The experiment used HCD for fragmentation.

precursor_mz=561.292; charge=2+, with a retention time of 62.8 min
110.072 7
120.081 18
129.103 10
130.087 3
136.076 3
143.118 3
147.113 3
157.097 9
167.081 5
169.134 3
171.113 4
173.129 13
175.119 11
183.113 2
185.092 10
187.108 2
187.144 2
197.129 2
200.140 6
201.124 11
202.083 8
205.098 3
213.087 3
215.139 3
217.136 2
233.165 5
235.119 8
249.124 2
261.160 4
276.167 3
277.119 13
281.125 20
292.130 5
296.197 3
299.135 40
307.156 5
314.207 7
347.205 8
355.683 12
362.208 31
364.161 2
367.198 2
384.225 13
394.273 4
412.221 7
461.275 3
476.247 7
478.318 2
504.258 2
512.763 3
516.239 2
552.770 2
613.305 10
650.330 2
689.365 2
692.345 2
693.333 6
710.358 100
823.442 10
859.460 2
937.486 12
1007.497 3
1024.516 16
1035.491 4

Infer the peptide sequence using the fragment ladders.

The precursor m/z of 561.292 at charge 2+ translates to a neutral mass of 1120.569 Da.

y ions read from the C-terminal end; the starting point is water plus a proton (19.018):
y1 175.119: +156.101 = R
y2 276.167: +101.048 = T
y3 347.205: +71.038 = A
y4 476.247: +129.042 = E
y5 613.305: +137.058 = H
y6 710.358: +97.053 = P
y7 823.442: +113.084 = L/I
y8 937.486: +114.044 = N
y9 1024.516: +87.030 = S
Step from the last y ion to MH+: 97.06 = P

Here is the b series, read from the N-terminus and starting from a proton (1.007):
b2 185.092: +184.085 = maybe P + S; order not shown
b3 299.135: +114.043 = N
b4 412.221: +113.086 = L/I

PSNLPHEATR is the matched peptide, and its calculated mass is 1120.563 Da. Note that the steps do not separate L from I.

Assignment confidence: confident
Peak assignments: 710.358 -> y6, 299.135 -> b3, 281.125 -> b3-H2O, 1024.516 -> y9, 384.225 -> a4, 355.683 -> y6++, 937.486 -> y8, 175.119 -> y1, 823.442 -> y7, 613.305 -> y5, 185.092 -> b2, 157.097 -> a2, 347.205 -> y3, 202.083 -> int. SN, 235.119 -> int. PH, 110.072 -> imm. H, 476.247 -> y4, 412.221 -> b4, 693.333 -> y6-NH3, 307.156 -> y5++, 167.081 -> b2-H2O, 512.763 -> y9++, 1007.497 -> y9-NH3, 276.167 -> y2, 364.161 -> int. PHE, 692.345 -> y6-H2O, 552.770 -> p-NH3++